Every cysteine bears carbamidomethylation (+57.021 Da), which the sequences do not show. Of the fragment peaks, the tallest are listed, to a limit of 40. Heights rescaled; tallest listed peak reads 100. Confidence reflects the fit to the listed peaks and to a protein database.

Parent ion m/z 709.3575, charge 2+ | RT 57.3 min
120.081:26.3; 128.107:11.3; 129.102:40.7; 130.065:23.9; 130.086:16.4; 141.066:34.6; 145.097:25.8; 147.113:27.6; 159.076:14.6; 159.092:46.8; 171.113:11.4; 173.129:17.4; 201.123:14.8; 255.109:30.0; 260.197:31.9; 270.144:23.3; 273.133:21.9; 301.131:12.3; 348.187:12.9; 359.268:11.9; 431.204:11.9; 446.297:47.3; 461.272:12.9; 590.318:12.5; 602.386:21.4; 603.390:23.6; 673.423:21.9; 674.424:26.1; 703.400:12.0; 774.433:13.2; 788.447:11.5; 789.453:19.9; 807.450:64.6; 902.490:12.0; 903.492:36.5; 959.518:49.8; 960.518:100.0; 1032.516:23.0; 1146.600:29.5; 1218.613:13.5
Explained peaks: 147.11 y1 +K, 260.20 y2 +L, 359.27 y3 +V, 446.30 y4 +S, 602.39 y6 +GV, 673.42 y7 +A, 788.45 y8 +D, 902.49 y9 +N, 959.52 y10 +G, 159.08 b2 +GT, 129.10 y1-H2O, 130.09 y1-NH3, 141.07 b2-H2O, 255.11 b3-H2O, 159.09 immonium W
Interpretation: GTNWGNDAGVSVLK
Confidence in the match: near certain, 99%
Other possibilities: none in contention
Mods: none
Error: +0.5 ppm
Intensity explained: 41%
Cleavages seen: 10 of 13
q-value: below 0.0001
Neutral mass: 1416.700 Da

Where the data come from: The sample was taken from Streptococcus mutans serotype C. Sample conditions: material: cytoplasmic membrane; medium: Terleckyj defined medium; genotype: sfp deletion. Proteolysis: trypsin. The mass spectrometer used for acquisition was Q Exactive HF.